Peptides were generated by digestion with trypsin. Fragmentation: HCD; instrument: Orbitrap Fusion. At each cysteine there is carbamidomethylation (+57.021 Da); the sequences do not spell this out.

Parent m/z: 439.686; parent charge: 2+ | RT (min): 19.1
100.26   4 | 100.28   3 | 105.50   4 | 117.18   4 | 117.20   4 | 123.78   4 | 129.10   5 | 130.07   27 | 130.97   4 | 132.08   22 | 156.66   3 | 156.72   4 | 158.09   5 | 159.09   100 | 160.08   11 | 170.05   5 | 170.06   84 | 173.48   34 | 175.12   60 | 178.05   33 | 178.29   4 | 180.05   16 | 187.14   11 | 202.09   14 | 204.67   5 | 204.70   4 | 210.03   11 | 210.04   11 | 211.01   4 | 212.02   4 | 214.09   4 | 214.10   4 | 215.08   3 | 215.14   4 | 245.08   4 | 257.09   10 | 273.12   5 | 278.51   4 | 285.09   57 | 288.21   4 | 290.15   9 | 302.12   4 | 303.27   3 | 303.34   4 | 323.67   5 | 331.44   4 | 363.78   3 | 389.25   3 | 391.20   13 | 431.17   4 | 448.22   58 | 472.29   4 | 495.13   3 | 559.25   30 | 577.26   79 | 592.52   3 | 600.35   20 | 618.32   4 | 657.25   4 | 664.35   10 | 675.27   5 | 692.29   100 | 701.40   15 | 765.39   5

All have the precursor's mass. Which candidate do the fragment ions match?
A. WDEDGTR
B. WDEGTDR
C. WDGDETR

The peptide is WDEGTDR (B). Matched b and y ion counts: 5 for A, 7 for B and 4 for C.

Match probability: 99%
Annotated peaks: y1+ = 175.12, y2+ = 290.15, y3+ = 391.20, y4+ = 448.22, y5+ = 577.26, y6+ = 692.29, b2+ = 302.12, y1-NH3+ = 158.09, y2-NH3+ = 273.12, y5-H2O+ = 559.25, y6-NH3+ = 675.27, prec-NH3++ = 431.17, DE internal = 245.08, imm. W = 159.09